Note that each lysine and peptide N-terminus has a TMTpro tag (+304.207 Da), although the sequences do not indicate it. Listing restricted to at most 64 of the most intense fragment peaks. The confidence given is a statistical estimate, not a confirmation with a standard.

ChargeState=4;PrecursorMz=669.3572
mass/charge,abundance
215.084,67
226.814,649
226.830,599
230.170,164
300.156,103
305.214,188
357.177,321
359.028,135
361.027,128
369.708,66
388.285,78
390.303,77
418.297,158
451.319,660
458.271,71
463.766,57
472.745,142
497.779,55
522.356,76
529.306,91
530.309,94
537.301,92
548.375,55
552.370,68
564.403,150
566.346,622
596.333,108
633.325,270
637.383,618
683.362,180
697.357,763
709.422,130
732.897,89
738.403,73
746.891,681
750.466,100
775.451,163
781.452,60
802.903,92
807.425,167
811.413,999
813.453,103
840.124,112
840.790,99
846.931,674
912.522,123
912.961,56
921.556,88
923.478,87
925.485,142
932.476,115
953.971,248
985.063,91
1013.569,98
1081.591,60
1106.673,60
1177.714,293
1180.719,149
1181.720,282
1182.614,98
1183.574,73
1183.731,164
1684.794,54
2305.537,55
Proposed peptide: TMIYVTHDQVEAMTLADK (very strong, 99%)
Formula: C105[13C]14H194N24[15N]4O36S2 | Precursor error: -0.2 ppm | Cleavages seen: 13 of 17 | Observed mass: 2673.400 Da
Explained peaks: {"internal VEA": 300.16, "tag ion": 305.21, "internal QVE": 357.18, "y(1)": 451.32, "b(2)": 537.30, "y(2)": 566.35, "b(8)++": 633.33, "y(3)": 637.38, "b(9)++": 697.36, "b(10)++": 746.89, "y(4)": 750.47, "b(11)-NH3++": 802.90, "b(11)++": 811.41, "b(4)": 813.45, "b(12)++": 846.93, "b(5)": 912.52, "b(14)-H2O++": 953.97, "b(6)": 1013.57}
Looks chimeric with: GYALLEEWHAAPSVR (3+), giving y(4) 458.27, y(5) 529.31, b(3) 596.33, b(4) 709.42, y(8) 923.48

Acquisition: Proteolytic enzyme: trypsin. Measurements were performed with Orbitrap Fusion Lumos as the instrument.